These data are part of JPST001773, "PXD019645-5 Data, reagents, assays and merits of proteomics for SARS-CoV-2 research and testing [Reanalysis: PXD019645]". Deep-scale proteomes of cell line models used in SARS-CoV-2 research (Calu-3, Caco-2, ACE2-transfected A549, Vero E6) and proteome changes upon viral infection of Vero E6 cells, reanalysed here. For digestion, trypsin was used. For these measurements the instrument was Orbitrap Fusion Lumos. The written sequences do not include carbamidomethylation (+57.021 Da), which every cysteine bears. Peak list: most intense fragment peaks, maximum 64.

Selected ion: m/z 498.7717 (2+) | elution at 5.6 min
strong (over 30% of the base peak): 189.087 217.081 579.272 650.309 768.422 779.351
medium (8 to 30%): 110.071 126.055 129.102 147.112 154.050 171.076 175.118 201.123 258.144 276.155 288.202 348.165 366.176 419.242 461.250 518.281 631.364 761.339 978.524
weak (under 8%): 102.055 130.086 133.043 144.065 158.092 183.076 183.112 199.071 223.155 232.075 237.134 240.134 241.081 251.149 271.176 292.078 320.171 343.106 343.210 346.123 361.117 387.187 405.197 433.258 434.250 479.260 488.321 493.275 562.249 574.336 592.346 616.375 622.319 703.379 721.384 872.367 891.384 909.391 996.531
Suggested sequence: EVHILEEK, probability 0.99
Elemental formula: C44H73N11O15 | Precursor error: +0.1 ppm | Bonds covered: 7 of 7 | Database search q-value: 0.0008 | Order taken from the database: none
Fragment ions: y1 147.112 | y2 276.155 | y3 405.197 | y4 518.281 | y5 631.364 | y6 768.422 | y7^2 434.250 | b3 366.176 | b4 479.260 | b4^2 240.134 | b5 592.346 | b6 721.384 | y1-H2O 129.102 | y1-NH3 130.086 | y2-H2O 258.144 | y3-H2O 387.187 | b3-H2O 348.165 | b4-H2O 461.250 | b5-H2O 574.336 | b6-H2O 703.379 | a1 102.055 | a2 201.123 | precursor 996.531 | int. HILE 493.275 | Imm-H 110.071